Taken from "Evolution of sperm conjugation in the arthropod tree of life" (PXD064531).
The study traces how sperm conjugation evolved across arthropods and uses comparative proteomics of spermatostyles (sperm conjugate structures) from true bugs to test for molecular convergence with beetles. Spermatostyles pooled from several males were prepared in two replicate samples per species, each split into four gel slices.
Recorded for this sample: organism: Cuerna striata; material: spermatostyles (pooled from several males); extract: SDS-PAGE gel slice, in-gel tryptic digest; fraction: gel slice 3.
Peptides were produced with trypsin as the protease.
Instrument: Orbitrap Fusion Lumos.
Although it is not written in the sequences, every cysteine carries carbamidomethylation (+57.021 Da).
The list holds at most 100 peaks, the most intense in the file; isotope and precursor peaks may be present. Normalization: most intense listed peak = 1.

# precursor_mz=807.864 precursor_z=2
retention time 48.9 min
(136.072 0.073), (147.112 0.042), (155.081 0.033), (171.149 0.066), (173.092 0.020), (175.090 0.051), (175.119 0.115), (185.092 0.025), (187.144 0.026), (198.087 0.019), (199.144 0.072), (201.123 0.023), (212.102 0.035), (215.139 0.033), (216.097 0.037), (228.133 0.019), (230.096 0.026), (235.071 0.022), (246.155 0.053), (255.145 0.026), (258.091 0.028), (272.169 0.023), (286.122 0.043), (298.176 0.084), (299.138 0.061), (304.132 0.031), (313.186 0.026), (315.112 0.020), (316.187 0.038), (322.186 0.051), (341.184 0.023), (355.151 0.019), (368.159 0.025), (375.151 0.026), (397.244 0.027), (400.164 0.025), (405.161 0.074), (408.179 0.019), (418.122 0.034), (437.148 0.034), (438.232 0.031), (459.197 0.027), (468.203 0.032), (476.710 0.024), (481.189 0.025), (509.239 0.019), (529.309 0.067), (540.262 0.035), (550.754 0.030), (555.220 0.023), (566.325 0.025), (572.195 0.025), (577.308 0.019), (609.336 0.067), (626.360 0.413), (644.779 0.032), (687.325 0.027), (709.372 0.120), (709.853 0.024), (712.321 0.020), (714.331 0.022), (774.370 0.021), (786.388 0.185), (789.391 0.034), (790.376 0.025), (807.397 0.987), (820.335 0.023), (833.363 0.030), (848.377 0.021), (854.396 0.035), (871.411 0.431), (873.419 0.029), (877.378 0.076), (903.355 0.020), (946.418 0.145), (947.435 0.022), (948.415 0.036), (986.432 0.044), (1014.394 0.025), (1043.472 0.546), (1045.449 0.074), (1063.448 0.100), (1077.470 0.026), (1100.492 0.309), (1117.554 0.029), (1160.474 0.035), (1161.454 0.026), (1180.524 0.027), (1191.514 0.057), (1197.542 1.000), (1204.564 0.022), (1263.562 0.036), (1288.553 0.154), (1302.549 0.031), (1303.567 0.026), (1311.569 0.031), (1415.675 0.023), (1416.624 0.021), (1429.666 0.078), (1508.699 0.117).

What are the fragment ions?
175.119	y1
246.155	y2
529.309	y5
626.360	y6
786.388	y7
946.418	y8
1043.472	y9
1100.492	y10
550.754	y10^2
1197.542	y11
304.132	b3
609.336	y6-NH3
1180.524	y11-NH3
286.122	b3-H2O
400.164	b4-H2O
555.220	b6-NH3
175.090	a2
155.081	int(PG)
173.092	int(AT)
185.092	int(PS)
198.087	int(TN-H2O)
212.102	int(NP)
216.097	int(TN)
230.096	int(PC-CO)
258.091	int(PC)
315.112	int(GPC)
418.122	int(PCC)
572.195	int(PGPCC)

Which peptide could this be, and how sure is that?
MATNPGPCCPPSVAR, probability 0.99

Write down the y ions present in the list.
y1, y2, y5, y6, y7, y8, y9, y10 and y11.